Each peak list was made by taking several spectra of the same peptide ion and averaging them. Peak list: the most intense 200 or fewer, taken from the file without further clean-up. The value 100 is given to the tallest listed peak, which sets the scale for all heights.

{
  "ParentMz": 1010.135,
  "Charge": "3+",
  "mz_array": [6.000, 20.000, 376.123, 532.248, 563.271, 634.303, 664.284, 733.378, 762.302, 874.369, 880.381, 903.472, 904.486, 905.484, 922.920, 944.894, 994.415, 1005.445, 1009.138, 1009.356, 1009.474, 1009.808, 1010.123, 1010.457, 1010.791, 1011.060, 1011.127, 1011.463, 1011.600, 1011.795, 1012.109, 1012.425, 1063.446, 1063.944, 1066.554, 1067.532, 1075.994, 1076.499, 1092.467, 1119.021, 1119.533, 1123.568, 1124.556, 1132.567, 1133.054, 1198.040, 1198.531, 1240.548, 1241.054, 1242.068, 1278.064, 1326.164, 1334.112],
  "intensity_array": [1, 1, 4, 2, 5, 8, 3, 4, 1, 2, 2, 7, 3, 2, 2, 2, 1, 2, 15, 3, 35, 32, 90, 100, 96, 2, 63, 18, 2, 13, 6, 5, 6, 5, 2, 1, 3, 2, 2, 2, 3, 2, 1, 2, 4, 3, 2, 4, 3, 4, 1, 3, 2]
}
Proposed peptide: AAGYSVDQSPAHPYSSESAGYGLVASSVDR
Estimated probability: 90%
Also possible: none
Formula: C130H194N36O48
Theoretical neutral mass: 3027.3846 Da
Intensity explained: 71%
Backbone bonds with an ion: 11 of 29
Order not fixed by the main ion series: A1-V6, S9-H12, P13-E17, S18-A19, G22-L23, S26-R30
Annotation:
| m/z | ion |
|---|---|
| 563.271 | y5 |
| 634.303 | y6 |
| 664.284 | b7 |
| 733.378 | y7 |
| 874.369 | b17^2+ |
| 903.472 | y9 |
| 904.486 | y9 13C |
| 905.484 | y9 13C2 |
| 922.920 | y18^2+ |
| 944.894 | b19-17^2+ |
| 1010.123 | precursor^3+ |
| 1010.457 | precursor^3+ 13C |
| 1010.791 | precursor^3+ 13C2 |
| 1011.127 | precursor^3+ 13C3 |
| 1063.446 | b21^2+ |
| 1063.944 | b21^2+ 13C |
| 1066.554 | y10 |
| 1119.021 | y22^2+ |
| 1119.533 | y22^2+ 13C |
| 1123.568 | y11 |
| 1124.556 | y11 13C |
| 1198.040 | b24^2+ |
| 1198.531 | b24^2+ 13C |
| 1240.548 | y24^2+ |
| 1241.054 | y24^2+ 13C |

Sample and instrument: Sampled organism(s): Zea mays. The fragmentation method was CID.